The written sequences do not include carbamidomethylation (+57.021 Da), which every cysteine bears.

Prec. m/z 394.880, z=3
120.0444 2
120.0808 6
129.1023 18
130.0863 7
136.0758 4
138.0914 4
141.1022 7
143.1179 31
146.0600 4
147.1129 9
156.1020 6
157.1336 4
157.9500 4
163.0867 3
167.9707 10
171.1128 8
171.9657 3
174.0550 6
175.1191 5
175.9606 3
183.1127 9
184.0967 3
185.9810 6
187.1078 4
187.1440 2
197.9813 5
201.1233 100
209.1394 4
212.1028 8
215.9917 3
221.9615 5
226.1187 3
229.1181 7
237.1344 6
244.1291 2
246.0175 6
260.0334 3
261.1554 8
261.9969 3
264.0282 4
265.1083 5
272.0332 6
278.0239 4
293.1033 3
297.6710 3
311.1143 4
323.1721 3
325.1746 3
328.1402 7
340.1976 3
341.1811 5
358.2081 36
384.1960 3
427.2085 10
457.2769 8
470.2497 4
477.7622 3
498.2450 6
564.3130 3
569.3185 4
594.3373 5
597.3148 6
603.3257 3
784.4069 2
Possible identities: {"DLGIW(kyn)HVPNK": "probable, 90%"}
Calculated monoisotopic mass: 1181.6193 Da; Intensity explained: 64%; Backbone bonds with an ion: 7 of 9; Measured neutral mass: 1181.618 Da
Peak identities: y1-H2O (129.10), y1-NH3 (130.09), internal-LG-CO (143.12), y1 (147.11), internal-LG (171.11), a2 (201.12), internal-HV-CO (209.14), internal-PN (212.10), b2 (229.12), internal-HV (237.13), y2-NH3 (244.13), y2 (261.16), y5²⁺ (297.67), internal-W(kyn)H (328.14), y3-H2O (340.20), y3-NH3 (341.18), y3 (358.21), y6-NH3²⁺ (384.20), internal-W(kyn)HV (427.21), y4 (457.28), y8²⁺ (477.76), internal-GIW(kyn)H (498.25), y5 (594.34), y6 (784.41)

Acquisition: Experimental condition: organism: human gut microbiota; material: fecal microbes (stool). Digested with trypsin. Note that the data were acquired on Orbitrap Fusion with HCD fragmentation.